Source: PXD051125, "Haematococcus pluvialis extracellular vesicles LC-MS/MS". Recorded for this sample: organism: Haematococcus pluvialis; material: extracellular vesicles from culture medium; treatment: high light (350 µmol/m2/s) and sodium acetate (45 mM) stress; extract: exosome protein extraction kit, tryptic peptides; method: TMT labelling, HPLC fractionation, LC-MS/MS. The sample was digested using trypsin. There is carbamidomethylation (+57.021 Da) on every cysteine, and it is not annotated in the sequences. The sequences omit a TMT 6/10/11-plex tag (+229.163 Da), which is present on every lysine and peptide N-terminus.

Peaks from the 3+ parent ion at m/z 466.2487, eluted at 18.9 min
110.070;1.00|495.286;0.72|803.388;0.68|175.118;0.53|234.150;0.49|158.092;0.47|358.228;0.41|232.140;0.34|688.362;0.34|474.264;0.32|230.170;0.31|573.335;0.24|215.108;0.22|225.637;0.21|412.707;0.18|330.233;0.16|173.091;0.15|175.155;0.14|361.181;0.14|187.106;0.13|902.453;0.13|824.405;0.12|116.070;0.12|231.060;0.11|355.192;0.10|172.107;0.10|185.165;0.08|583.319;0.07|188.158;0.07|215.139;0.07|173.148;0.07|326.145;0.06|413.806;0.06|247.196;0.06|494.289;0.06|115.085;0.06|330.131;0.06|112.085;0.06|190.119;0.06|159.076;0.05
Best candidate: QHVDDVLEGR
Posterior probability: 99%
Formula: C56[13C]4H98N17[15N]O20; Monoisotopic mass: 1395.7309 Da; Share of listed intensity explained: 73%; Source protein: eIF-3-epsilon (HaLaN_22809, A0A699ZYV4); Order not shown by the fragments: none
What each peak is:
imm. H	110.070
y1-NH3	158.092
y1	175.118
intact tag	230.170
int. DD	231.060
y2	232.140
int. VDD	330.131
a1	330.233
b4++	355.192
b1	358.228
y3	361.181
b5++	412.707
y4	474.264
b2	495.286
y5	573.335
y6	688.362
y7	803.388
b5	824.405
y8	902.453